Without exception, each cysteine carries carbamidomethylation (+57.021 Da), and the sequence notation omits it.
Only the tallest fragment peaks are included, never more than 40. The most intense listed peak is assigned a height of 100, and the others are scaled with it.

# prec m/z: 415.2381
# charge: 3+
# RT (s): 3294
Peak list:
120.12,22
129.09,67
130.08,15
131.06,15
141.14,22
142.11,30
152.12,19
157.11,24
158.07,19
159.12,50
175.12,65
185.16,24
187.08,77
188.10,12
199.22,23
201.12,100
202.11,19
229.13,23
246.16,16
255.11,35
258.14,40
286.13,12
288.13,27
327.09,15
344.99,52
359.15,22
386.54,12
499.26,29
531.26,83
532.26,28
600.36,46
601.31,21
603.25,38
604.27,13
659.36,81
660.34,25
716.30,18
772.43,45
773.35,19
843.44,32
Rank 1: LTGEALKDAVAR, probability 99%
Mods: none
Monoisotopic mass: 1242.6932 Da
Error: -0.6 ppm
Intensity explained: 44%
Bonds covered: 6 of 11
Protein match: Sulfur carrier protein ThiS adenylyltransferase (thiF, P30138)
Species: Escherichia coli
Order not shown by the fragments: L1-E4, D8-V10
Interpreted peaks: 531.26 y5 | 659.36 y6 | 187.08 a2 | 175.12 y1 | 772.43 y7 | 258.14 y7 3+ | 843.44 y8 | 532.26 y5 M+1 | 660.34 y6 M+1 | 157.11 y1-H2O | 229.13 y2-NH3 | 773.35 y7 M+1 | 246.16 y2 | 327.09 y3-H2O | 386.54 y7 2+

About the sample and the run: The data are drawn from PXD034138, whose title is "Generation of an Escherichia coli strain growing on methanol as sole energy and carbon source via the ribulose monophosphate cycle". The sample was prepared from Escherichia coli. Protease used: trypsin. Measured on Orbitrap Fusion Lumos. Expect fragment mass errors of up to 0.5 m/z.